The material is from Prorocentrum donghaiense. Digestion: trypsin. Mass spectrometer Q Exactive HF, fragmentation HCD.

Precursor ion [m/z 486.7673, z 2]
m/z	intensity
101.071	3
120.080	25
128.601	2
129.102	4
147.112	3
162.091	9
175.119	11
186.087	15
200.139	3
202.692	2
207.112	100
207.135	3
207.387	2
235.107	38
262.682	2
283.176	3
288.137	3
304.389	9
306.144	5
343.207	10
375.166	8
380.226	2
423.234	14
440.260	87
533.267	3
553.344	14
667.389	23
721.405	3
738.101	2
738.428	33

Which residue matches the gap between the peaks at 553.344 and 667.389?
Gap of 114.045 observed, consistent with residue mass 114.043 for asparagine (N).

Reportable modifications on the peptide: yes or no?
None to report.

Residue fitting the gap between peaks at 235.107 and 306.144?
The gap comes to 71.037. The residue that fits is alanine (A), residue mass 71.037.

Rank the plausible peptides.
{"SFANLPPAR": "99%"}

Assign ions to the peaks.
y1 175.119; y3 343.207; y4 440.260; y5 553.344; y6 667.389; y7 738.428; b2 235.107; b3 306.144; b5 533.267; y4-NH3 423.234; y7-NH3 721.405; b3-H2O 288.137; a2 207.112; internal AN 186.087; immonium F 120.080

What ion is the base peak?
For m/z 207.112, the assignment is a2: the first 2 residues (SF), charge 1+, minus CO.

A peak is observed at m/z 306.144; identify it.
Assignment for m/z 306.144: b3, i.e. the first 3 residues (SFA), charge 1+.

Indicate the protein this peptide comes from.
Photosystem II Psb31 protein domain-containing protein (PCOR1329_LOCUS52452, A0ABN9UXF4, Prorocentrum cordatum), residues 202 to 210 (shared; other genes: 5).